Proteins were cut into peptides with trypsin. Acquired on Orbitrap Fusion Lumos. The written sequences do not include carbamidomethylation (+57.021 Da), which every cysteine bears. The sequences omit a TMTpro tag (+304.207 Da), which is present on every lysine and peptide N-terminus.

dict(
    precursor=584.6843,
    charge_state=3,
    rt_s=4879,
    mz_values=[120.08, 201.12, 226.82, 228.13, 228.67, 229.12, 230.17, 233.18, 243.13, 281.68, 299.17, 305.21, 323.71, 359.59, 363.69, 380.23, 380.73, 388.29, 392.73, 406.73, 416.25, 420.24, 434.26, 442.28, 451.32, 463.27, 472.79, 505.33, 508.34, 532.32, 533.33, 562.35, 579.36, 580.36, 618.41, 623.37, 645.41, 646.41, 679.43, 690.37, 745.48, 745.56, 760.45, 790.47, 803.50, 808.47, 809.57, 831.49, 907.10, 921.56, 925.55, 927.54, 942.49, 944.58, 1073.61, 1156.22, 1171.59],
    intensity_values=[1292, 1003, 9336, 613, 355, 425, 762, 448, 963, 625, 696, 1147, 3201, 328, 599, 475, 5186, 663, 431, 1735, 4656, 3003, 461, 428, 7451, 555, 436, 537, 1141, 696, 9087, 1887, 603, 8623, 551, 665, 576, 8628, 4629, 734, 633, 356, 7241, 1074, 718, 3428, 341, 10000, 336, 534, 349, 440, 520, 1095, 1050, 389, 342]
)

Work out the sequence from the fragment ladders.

In neutral form, the 3+ precursor at m/z 584.6843 has a mass of 1751.031 Da.

y ladder, read from the C-terminal end, beginning with water plus a proton (19.018):
y1 451.32: +432.30 = K(+304.21)
y2 580.36: +129.04 = E
y3 679.43: +99.07 = V
y4 808.47: +129.04 = E
y5 921.56: +113.09 = L/I
Delta (MH+ - last y): 830.48 = a gap (residues unknown)

Beginning at a proton (1.007), read the b ions from the N-terminus:
b1 420.24: +419.23 = D with the terminal +304.21
b2 533.33: +113.09 = L/I
b3 646.41: +113.08 = L/I
b4 760.45: +114.04 = N
b5 831.49: +71.04 = A
b6 944.58: +113.09 = L/I
b7 1073.61: +129.03 = E
Subtracting water and the last b ion from MH+: 660.42 = a gap (residues unknown)

The matched sequence, DLINALEVEK, has a theoretical mass of 1751.033 Da. The ladders do not distinguish L from I.

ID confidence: almost certain, 99%
Peak identities:
201.12	int(EV-CO)
228.13	int(IN)
229.12	int(EV)
243.13	int(LE)
281.68	y2-H2O++
299.17	int(INA)
305.21	whole tag
420.24	b1+
451.32	y1+
505.33	a2+
533.33	b2+
562.35	y2-H2O+
580.36	y2+
618.41	a3+
646.41	b3+
679.43	y3+
760.45	b4+
790.47	y4-H2O+
803.50	a5+
808.47	y4+
831.49	b5+
921.56	y5+
927.54	b6-NH3+
944.58	b6+
1073.61	b7+